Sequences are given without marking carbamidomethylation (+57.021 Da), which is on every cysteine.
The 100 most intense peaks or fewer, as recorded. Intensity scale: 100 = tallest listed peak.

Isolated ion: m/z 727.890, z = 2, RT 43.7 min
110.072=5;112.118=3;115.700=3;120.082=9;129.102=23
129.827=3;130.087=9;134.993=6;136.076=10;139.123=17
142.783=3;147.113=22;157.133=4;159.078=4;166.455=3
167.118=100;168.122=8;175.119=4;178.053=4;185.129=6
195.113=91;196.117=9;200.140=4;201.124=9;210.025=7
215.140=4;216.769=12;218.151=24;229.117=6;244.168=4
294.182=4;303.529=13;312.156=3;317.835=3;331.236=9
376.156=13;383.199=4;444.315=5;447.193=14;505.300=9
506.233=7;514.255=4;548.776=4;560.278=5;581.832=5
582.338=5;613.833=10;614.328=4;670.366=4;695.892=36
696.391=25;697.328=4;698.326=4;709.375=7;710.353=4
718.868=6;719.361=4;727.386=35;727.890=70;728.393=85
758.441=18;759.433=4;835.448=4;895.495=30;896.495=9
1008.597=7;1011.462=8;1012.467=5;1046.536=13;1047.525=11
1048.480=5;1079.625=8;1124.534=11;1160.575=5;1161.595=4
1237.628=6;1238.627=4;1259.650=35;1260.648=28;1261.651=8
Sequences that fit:
#1 DLM[+15.9949]ALHGQEILAK [very strong, 99%]
Molecular formula: C63H107N17O20S
Cleavages seen: 10 of 12
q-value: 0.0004
Fragment assignments: 147.113 -> y1, 218.151 -> y2, 331.236 -> y3, 444.315 -> y4, 758.441 -> y7, 895.495 -> y8, 1008.597 -> y9, 1079.625 -> y10, 613.833 -> y11^2+, 670.366 -> y12^2+, 229.117 -> b2, 376.156 -> b3, 447.193 -> b4, 560.278 -> b5, 697.328 -> b6, 1011.462 -> b9, 506.233 -> b9^2+, 1124.534 -> b10, 1237.628 -> b11, 129.102 -> y1-18, 130.087 -> y1-17, 200.140 -> y2-18, 581.832 -> y11-64^2+, 312.156 -> b3-64, 201.124 -> a2, 695.892 -> parent-64^2+, 718.868 -> parent-18^2+, 727.890 -> parent^2+, 110.072 -> H immonium, 582.338 -> y11-64^2+ 13C, 696.391 -> parent-64^2+ 13C, 698.326 -> b6 13C, 728.393 -> parent^2+ 13C, 896.495 -> y8 13C, 1012.467 -> b9 13C, 1238.627 -> b11 13C

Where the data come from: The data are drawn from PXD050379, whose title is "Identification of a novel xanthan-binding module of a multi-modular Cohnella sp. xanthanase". In terms of species, the sample is from Cohnella sp. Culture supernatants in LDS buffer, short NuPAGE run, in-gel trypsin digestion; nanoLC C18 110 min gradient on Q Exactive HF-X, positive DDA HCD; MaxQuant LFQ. Experimental condition: strain: 56 VKM B-36720; genome: JAZDQE000000000; material: culture supernatant (secretome); extract: in-gel tryptic digest. Digest: trypsin. Tandem mass spectra were obtained by HCD.